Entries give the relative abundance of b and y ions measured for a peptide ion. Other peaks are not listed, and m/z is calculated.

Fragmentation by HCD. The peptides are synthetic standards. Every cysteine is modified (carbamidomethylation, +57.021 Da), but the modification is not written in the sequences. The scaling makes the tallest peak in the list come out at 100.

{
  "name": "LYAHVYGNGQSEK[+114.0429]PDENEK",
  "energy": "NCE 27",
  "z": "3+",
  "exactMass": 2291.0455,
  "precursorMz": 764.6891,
  "mz": [147.113, 277.155, 485.251, 487.233, 488.238, 519.241, 552.267, 584.319, 595.270, 634.268, 731.321, 773.342, 781.373, 854.874, 904.408, 972.938, 973.458, 975.468, 1008.456, 1102.501, 1103.527, 1189.533, 1190.559, 1319.601],
  "intensity": [5, 9, 11, 15, 10, 9, 7, 12, 14, 7, 100, 9, 11, 9, 7, 11, 27, 11, 10, 9, 16, 19, 16, 9],
  "annotation": ["y(1)", "b(2)", "b(4)", "y(7)^2+", "b(9)^2+", "y(4)", "b(10)^2+", "b(5)", "y(9)^2+", "y(5)", "y(6)", "y(13)^2+", "b(13)^2+", "y(14)^2+", "y(15)^2+", "y(16)^2+", "y(7)", "b(9)", "y(17)^2+", "y(8)", "b(10)", "y(9)", "b(11)", "b(12)"]
}

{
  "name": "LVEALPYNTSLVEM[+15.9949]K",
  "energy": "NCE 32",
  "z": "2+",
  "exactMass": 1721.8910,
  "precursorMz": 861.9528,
  "mz": [147.113, 213.160, 294.148, 342.202, 413.239, 423.191, 522.259, 526.324, 599.295, 635.343, 655.837, 722.375, 823.423, 937.466, 1088.562, 1100.529, 1197.582, 1310.666, 1381.703, 1510.746],
  "intensity": [3, 89, 11, 68, 100, 11, 19, 9, 22, 10, 5, 10, 9, 11, 1, 7, 97, 7, 4, 4],
  "annotation": ["y(1)", "b(2)", "y(2)", "b(3)", "b(4)", "y(3)", "y(4)", "b(5)", "y(10)^2+", "y(5)", "y(11)^2+", "y(6)", "y(7)", "y(8)", "b(10)", "y(9)", "y(10)", "y(11)", "y(12)", "y(13)"]
}

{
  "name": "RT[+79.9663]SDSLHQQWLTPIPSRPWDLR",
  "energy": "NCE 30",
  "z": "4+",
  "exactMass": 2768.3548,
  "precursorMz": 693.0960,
  "mz": [175.119, 288.203, 338.122, 439.182, 503.211, 540.181, 567.240, 618.846, 660.280, 669.370, 677.362, 686.362, 716.822, 725.912, 744.068, 767.346, 789.718, 811.421, 818.952, 828.060, 877.356, 882.981, 947.010],
  "intensity": [9, 100, 5, 13, 22, 5, 26, 19, 15, 69, 8, 5, 8, 27, 3, 7, 5, 6, 33, 27, 8, 21, 9],
  "annotation": ["y(1)", "y(2)", "b(2)", "b(7)^2+", "b(8)^2+", "b(4)", "b(9)^2+", "y(10)^2+", "b(10)^2+", "y(11)^2+", "y(16)^3+", "y(5)", "b(11)^2+", "y(12)^2+", "y(18)^3+", "b(12)^2+", "b(19)^3+", "y(20)^3+", "y(13)^2+", "b(20)^3+", "b(7)", "y(14)^2+", "y(15)^2+"]
}